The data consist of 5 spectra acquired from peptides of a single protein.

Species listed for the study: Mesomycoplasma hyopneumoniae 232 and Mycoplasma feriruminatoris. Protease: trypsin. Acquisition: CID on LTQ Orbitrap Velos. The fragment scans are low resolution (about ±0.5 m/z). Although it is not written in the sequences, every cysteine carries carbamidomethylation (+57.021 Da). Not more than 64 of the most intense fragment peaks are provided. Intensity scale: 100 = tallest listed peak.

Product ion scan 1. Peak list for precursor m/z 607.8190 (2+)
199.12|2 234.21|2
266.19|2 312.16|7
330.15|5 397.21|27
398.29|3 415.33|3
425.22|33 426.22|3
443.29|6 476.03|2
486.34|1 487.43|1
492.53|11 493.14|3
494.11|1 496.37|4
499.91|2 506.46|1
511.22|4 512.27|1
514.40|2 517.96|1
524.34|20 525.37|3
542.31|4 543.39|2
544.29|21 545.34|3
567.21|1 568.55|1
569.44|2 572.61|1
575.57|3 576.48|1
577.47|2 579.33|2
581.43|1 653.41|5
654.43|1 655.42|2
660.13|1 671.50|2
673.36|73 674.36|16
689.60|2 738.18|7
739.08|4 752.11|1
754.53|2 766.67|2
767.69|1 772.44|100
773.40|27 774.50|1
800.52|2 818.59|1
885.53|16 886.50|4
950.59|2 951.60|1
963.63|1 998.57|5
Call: ESLIVEFYSK
Confidence: 99%
Identified fragments:
ion	m/z
y6	772.44
y5	673.36
b4-18	425.22
y6 isotope	773.40
y3	397.21
y4	544.29
b5-18	524.34
y7	885.53
y5 isotope	674.36
b3-18	312.16
b4	443.29
b3	330.15
y8	998.57
b6-18	653.41
b5	542.31
y7 isotope	886.50
b5-18 isotope	525.37
y4 isotope	545.34
y3 isotope	398.29
a4	415.33
y8^2+	499.91
y5-18	655.42
y2	234.21
b2-18	199.12
b5 isotope	543.39
b6-18 isotope	654.43

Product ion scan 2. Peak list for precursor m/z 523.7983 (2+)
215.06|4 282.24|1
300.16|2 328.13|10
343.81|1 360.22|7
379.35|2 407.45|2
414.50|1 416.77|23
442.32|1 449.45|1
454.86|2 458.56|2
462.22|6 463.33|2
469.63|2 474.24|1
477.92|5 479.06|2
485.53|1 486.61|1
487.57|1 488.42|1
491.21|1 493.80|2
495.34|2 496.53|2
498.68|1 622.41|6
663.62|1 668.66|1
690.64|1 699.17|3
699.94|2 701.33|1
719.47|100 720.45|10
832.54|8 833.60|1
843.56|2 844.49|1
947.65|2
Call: VDIPSFQLK
Confidence: 99%
Identified fragments:
ion	m/z
y6	719.47
y7^2+	416.77
b3	328.13
y6 isotope	720.45
y7	832.54
y6^2+	360.22
y5	622.41
b2	215.06
a3	300.16
y7 isotope	833.60

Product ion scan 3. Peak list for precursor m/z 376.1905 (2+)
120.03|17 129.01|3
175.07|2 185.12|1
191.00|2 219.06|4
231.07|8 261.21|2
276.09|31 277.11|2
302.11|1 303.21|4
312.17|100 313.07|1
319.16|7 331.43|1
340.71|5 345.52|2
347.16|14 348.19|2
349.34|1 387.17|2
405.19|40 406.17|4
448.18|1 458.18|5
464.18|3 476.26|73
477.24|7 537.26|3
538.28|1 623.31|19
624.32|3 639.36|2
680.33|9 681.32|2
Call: AGFAETR
Confidence: 99%
Identified fragments:
ion	m/z
y5^2+	312.17
y4	476.26
y3	405.19
b3 or y2	276.09
y5	623.31
Imm-F	120.03
b4	347.16
y6	680.33
a4	319.16
y4 isotope	477.24
y6^2+	340.71
y3 isotope	406.17
y5 isotope	624.32
b2	129.01
y3-18	387.17
y6 isotope	681.32
y1	175.07

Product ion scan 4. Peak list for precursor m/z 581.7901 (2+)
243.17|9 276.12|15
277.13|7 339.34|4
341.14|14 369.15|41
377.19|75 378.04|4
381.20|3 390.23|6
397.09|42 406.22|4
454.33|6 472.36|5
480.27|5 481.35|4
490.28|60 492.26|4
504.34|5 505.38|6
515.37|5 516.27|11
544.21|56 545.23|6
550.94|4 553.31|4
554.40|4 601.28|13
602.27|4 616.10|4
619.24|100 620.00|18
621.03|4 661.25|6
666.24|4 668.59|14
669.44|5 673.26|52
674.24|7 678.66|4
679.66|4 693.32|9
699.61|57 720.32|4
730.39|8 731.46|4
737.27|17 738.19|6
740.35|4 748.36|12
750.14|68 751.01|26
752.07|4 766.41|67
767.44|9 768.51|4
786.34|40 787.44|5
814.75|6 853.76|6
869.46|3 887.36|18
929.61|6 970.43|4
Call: (pyro)-QGDIFELTTR
Confidence: 99%
Identified fragments:
ion	m/z
y5	619.24
y3	377.19
y6	766.41
y4	490.28
b5	544.21
b6	673.26
b4	397.09
a4	369.15
b7	786.34
b8	887.36
y2	276.12
y5-18	601.28
y6-18	748.36
a5	516.27
y6 isotope	767.44
b6 isotope	674.24
b5 isotope	545.23
b7 isotope	787.44
y3 isotope	378.04
b9-18	970.43
b8-18	869.46

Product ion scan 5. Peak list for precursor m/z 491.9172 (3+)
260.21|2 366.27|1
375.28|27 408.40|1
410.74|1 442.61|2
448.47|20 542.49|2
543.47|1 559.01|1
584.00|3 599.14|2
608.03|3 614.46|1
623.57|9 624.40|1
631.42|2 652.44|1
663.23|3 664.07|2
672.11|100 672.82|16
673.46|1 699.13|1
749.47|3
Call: MPERSELNQEIK
Confidence: 99%
Identified fragments:
ion	m/z
y11^2+	672.11
y11^3+	448.47
y10^2+	623.57
b10^2+	608.03
y2	260.21

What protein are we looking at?
Small ribosomal subunit protein uS4 (rpsD, Q5ZZW4, Mesomycoplasma hyopneumoniae).

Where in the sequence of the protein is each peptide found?
AGFAETR (103-109), VDIPSFQLK (128-136), QGDIFELTTR (137-146), MPERSELNQEIK (184-195), ESLIVEFYSK (196-205).

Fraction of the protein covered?
Out of 205 residues, 48; that is 23%.